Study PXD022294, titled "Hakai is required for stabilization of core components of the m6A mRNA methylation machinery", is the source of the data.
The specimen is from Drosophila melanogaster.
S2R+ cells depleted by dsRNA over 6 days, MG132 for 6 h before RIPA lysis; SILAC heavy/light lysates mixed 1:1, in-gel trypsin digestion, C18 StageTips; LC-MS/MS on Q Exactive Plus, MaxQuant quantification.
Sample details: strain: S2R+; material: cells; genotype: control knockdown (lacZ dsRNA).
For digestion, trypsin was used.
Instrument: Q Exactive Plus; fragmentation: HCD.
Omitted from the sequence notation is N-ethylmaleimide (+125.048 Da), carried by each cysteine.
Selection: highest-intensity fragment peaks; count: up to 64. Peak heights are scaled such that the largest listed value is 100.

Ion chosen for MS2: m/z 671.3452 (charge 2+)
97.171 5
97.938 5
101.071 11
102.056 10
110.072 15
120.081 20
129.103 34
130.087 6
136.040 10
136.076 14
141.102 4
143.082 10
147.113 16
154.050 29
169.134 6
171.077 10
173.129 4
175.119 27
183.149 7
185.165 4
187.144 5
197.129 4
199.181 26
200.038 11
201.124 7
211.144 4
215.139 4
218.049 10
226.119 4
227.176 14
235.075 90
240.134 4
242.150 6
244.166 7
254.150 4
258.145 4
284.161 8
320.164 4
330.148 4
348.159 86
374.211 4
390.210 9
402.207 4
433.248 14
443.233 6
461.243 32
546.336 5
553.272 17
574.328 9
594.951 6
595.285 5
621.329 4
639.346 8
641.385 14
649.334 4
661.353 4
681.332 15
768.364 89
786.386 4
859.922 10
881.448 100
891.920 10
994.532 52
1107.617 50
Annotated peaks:
imm Q	101.071
imm Y	136.076
b2-CH4SO+	171.077
internal LS-CO	173.129
y1+	175.119
internal LL-CO	199.181
internal LS	201.124
internal LL	227.176
b2+	235.075
b3-CH4SO+	284.161
a3+	320.164
b3-H2O+	330.148
b3+	348.159
internal M[Oxidation]LL	374.211
y3+	390.210
a4+	433.248
b4-H2O+	443.233
b4+	461.243
a5+	546.336
y4+	553.272
b5+	574.328
precursor-CH4SO++	639.346
b6+	661.353
y5+	681.332
y6+	768.364
y7+	881.448
y8+	994.532
y9+	1107.617
Candidate peptides:
1. SM[Oxidation]LLLSQYSQR, confident
Modified residues: oxidation on M2 | Elemental formula: C57H96N16O19S | Theoretical neutral mass: 1340.6758 Da | Mass error: +0.0 ppm | Protein: Cullin-associated NEDD8-dissociated protein 1 (Cand1, Q9VKY2) | Protein's organism: Drosophila melanogaster | Observed mass: 1340.676 Da | Order not shown by the fragments: S1-M2, S9-Q10